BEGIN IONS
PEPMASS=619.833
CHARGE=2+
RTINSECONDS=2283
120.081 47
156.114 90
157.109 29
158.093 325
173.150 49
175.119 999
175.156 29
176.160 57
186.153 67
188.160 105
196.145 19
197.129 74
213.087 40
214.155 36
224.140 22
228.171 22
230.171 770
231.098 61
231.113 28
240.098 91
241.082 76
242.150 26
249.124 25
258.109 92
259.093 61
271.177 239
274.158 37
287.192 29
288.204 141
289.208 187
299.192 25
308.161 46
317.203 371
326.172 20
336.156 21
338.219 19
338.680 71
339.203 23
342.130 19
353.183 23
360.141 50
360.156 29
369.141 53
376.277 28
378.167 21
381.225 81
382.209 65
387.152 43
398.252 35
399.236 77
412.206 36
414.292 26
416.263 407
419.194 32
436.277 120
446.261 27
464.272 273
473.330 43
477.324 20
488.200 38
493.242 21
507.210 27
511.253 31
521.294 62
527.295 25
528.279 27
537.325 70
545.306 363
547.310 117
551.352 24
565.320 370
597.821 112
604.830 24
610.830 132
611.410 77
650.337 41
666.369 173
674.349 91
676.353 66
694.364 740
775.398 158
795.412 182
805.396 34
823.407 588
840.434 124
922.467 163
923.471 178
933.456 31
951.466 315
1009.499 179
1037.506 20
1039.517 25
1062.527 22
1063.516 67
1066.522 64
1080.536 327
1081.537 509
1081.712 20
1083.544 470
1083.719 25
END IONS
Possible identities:
* (+229.16)-SFTEEQLR: 0.99
Formula: C51[13C]4H88N13[15N]O18 | Theoretical neutral mass: 1237.6506 Da | Share of listed intensity explained: 72% | Order not fixed by the main ion series: none
Fragment annotation:
120.081 → immonium F
157.109 → y1-H2O
158.093 → y1-NH3
175.119 → y1
213.087 → internal TE-H2O
214.155 → internal QL-CO
230.171 → tag ion
231.098 → internal TE
231.113 → internal FT-H2O
240.098 → internal EQ-H2O
241.082 → internal EE-H2O
242.150 → internal QL
249.124 → internal FT
258.109 → internal EQ
259.093 → internal EE
271.177 → y2-NH3
288.204 → y2
289.208 → a1
317.203 → b1
342.130 → internal TEE-H2O
360.141 → internal TEE
360.156 → internal FTE-H2O
369.141 → internal EEQ-H2O
378.167 → internal FTE
387.152 → internal EEQ
398.252 → y3-H2O
399.236 → y3-NH3
416.263 → y3
436.277 → a2
446.261 → b2-H2O
464.272 → b2
488.200 → internal TEEQ
507.210 → internal FTEE
527.295 → y4-H2O
528.279 → y4-NH3
537.325 → a3
545.306 → y4
547.310 → b3-H2O
565.320 → b3
610.830 → parent-H2O++
666.369 → a4
674.349 → y5
676.353 → b4-H2O
694.364 → b4
775.398 → y6
795.412 → a5
805.396 → b5-H2O
823.407 → b5
922.467 → y7
923.471 → a6
933.456 → b6-H2O
951.466 → b6

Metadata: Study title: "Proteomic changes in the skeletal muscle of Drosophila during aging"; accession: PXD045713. Material from Drosophila melanogaster was analysed. Experimental condition: run type: fraction series; strain: w1118; material: thorax (skeletal muscle), male; mixed conditions: age 1 week and 8 weeks; fraction: 8. Proteins were proteolysed with trypsin. The instrument was Orbitrap Fusion, and the fragmentation method was HCD.